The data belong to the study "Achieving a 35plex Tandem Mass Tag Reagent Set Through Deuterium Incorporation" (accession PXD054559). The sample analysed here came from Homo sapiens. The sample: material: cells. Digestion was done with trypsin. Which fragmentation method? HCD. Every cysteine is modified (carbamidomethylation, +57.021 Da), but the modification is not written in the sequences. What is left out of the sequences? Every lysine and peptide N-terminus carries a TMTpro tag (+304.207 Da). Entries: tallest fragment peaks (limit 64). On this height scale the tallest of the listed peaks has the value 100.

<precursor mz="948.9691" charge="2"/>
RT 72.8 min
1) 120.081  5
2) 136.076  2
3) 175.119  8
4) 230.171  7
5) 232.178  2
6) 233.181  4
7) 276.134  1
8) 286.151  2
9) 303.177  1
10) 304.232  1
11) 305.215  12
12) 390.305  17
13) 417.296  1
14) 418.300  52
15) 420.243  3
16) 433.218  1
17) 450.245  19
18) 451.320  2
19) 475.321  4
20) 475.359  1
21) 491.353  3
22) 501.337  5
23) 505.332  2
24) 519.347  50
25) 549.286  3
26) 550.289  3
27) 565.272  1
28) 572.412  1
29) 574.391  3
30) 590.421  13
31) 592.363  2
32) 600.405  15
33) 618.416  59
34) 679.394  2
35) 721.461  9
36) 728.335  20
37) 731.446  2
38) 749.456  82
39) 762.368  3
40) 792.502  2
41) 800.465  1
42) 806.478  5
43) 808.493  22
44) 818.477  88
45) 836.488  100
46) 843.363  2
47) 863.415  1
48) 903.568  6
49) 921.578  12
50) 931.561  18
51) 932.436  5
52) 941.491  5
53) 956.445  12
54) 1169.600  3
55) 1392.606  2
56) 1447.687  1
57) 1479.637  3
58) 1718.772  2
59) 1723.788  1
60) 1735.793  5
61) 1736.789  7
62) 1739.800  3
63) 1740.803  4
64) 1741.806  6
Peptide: LSSSFDLDYDFQR
Reliability: confident, 99%
Competing matches: none
Mods: only the fixed ones | Molecular formula: C79[13C]7H126N18[15N]2O28 | Precursor error: +0.6 ppm | Bond coverage: 11 of 12 | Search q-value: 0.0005 | Source protein: Heterogeneous nuclear ribonucleoproteins C1/C2 (HNRNPC, P07910) | Residues: 118-130 | Observed mass: 1895.924 Da | Peptide ends: one end was not made by the enzyme | Order taken from the database: F5-D6
Fragment annotation:
* 418.300 = b1
* 728.335 = y5
* 450.245 = y3
* 390.305 = a1
* 956.445 = y7
* 305.215 = intact tag
* 175.119 = y1
* 941.491 = b6
* 120.081 = F immonium
* 1479.637 = y12
* 1169.600 = b8
* 286.151 = y2-NH3
* 136.076 = Y immonium
* 679.394 = b4
* 505.332 = b2
* 592.363 = b3
* 843.363 = y6
* 1392.606 = y11
* 433.218 = y3-NH3
* 565.272 = y4
* 1447.687 = b10
* 303.177 = y2